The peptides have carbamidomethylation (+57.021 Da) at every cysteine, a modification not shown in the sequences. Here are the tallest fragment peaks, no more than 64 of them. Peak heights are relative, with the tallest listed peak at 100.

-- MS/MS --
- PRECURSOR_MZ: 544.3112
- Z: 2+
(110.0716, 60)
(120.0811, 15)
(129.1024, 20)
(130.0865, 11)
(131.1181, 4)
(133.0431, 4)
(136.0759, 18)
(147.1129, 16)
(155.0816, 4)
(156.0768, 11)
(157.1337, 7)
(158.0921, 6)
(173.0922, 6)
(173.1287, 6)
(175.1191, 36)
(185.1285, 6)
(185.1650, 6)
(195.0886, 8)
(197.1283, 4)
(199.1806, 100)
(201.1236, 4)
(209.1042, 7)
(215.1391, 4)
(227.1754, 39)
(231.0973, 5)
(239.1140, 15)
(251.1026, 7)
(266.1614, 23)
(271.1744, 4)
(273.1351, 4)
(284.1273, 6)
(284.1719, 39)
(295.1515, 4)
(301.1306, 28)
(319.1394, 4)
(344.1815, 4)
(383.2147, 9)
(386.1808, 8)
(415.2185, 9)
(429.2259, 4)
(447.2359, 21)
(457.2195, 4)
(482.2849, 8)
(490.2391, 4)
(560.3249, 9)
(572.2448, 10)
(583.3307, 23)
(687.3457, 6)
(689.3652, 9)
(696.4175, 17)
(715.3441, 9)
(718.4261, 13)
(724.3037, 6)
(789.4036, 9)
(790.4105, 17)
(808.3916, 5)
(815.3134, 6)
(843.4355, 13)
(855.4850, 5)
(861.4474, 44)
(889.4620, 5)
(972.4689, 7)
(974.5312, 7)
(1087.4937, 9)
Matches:
* LLATEIYHK (99%)
PTMs: none; Monoisotopic mass: 1086.6073 Da; Measured neutral mass: 1086.608 Da; Residues the ladder does not order: none
Peak labels:
| m/z | ion |
|---|---|
| 147.1129 | y1 +K |
| 284.1719 | y2 +H |
| 447.2359 | y3 +Y |
| 560.3249 | y4 +I |
| 689.3652 | y5 +E |
| 790.4105 | y6 +T |
| 861.4474 | y7 +A |
| 974.5312 | y8 +L |
| 227.1754 | b2 +LL |
| 129.1024 | y1-H2O |
| 130.0865 | y1-NH3 |
| 266.1614 | y2-H2O |
| 429.2259 | y3-H2O |
| 843.4355 | y7-H2O |
| 199.1806 | a2 |
| 155.0816 | internal AT-H2O |
| 157.1337 | internal LA-CO |
| 173.0922 | internal AT |
| 185.1285 | internal LA |
| 231.0973 | internal TE |
| 273.1351 | internal YH-CO |
| 301.1306 | internal YH |
| 344.1815 | internal TEI |
| 415.2185 | internal LATE |
| 110.0716 | imm(H) |
| 136.0759 | imm(Y) |

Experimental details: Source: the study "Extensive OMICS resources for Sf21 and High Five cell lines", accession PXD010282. The study covers Spodoptera frugiperda and Trichoplusia ni. Sample details: strain: Sf21; material: cells; extract: tryptic peptides, high pH reversed-phase prefractionated; method: MaxQuant Andromeda peak list, HCD FTMS. Digested with trypsin. Multiply charged fragments may be listed at their singly charged m/z, since the data were charge-deconvoluted.